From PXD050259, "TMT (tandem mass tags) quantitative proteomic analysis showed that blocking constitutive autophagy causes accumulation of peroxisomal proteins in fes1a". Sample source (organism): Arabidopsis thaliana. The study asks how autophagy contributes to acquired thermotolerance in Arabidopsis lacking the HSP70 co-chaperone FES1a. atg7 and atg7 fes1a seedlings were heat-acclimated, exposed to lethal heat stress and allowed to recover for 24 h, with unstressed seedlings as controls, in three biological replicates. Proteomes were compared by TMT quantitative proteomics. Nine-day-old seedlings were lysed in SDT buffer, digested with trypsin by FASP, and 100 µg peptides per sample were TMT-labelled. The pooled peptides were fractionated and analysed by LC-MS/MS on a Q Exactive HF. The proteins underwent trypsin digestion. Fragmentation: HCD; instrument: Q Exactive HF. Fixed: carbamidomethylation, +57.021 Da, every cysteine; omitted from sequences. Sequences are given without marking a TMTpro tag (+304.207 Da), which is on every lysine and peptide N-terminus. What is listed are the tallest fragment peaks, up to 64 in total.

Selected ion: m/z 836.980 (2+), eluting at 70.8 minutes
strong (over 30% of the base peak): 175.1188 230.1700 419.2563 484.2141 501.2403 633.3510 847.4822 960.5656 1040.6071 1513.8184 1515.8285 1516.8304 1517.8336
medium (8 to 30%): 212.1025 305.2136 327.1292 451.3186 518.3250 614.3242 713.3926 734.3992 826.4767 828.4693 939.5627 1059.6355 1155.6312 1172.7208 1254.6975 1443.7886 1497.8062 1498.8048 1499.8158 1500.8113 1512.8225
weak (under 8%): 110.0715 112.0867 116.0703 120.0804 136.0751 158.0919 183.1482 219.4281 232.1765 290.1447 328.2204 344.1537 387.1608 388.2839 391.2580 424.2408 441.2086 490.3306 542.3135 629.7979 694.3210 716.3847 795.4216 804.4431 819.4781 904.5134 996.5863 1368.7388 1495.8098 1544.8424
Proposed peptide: NVDTLIVIPNDR (confidence 99%)
Matched intensity: 58% | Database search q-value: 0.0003 | Taxon: Arabidopsis thaliana | Order not fixed by the main ion series: P9-N10
Fragment ions: 175.12 is y1 | 290.14 is y2 | 501.24 is y4 | 614.32 is y5 | 713.39 is y6 | 826.48 is y7 | 939.56 is y8 | 1040.61 is y9 | 1155.63 is y10 | 1254.70 is y11 | 419.26 is b1 | 518.33 is b2 | 633.35 is b3 | 734.40 is b4 | 847.48 is b5 | 960.57 is b6 | 1059.64 is b7 | 1172.72 is b8 | 158.09 is y1-NH3 | 387.16 is y3-NH3 | 484.21 is y4-NH3 | 716.38 is b4-H2O | 391.26 is a1 | 490.33 is a2 | 828.47 is precursor-NH3++ | 212.10 is internal PN | 327.13 is internal PND | 328.22 is internal TLI | 112.09 is immonium R-NH3 | 305.21 is intact tag